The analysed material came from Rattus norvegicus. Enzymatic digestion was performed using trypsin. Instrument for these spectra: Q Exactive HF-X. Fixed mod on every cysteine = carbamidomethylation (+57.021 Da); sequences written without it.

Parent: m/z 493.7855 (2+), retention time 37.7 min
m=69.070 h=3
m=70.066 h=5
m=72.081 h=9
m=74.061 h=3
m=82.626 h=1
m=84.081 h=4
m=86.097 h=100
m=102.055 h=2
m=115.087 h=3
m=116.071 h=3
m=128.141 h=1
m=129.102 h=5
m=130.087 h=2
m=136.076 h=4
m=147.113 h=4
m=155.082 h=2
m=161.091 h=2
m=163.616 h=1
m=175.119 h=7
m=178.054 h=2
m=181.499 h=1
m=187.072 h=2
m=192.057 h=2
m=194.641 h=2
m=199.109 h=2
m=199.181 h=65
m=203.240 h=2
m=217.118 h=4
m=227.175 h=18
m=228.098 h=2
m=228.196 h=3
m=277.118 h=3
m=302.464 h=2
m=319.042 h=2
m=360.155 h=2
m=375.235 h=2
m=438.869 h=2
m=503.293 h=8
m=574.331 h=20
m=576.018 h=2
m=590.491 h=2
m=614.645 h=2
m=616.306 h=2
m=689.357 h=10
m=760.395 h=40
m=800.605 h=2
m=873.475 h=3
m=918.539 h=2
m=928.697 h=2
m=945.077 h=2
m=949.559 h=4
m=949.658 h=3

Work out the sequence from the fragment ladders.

The precursor's neutral mass is 985.556 Da, given m/z 493.7855 and charge 2+.

y-ion series, C-terminus onward, starting at 19.018 (water plus a proton):
y1 175.119: +156.101 = R
y3 375.235: +200.116 = a gap that may be L/I + S, or T + V (this step gives no order)
y 503.293: +128.058 = a gap that may be Q, or A + G (this step gives no order)
y 574.331: +71.038 = A
y 689.357: +115.026 = D
y 760.395: +71.038 = A
y 873.475: +113.080 = L/I
Whole peptide (MH+) minus the last y ion: 113.09 = L/I

So far the sequence reads LLADA[gap 128.058][gap 200.116]R, with masses in place of the unread parts. Mass does not tell L from I, so L stands for either.

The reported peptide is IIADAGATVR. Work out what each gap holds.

128.058 = GA (calculated 128.059)
200.116 = TV (calculated 200.116)
The whole peptide comes to 985.556 Da, against 985.556 measured.

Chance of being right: 0.99
Identified fragments:
- immonium V, 72.081
- immonium T, 74.061
- immonium L/I, 86.097
- y1, 175.119
- internal AD, 187.072
- a2, 199.181
- b2, 227.175
- y3, 375.235
- y5, 503.293
- y6, 574.331
- y7, 689.357
- y8, 760.395
- y9, 873.475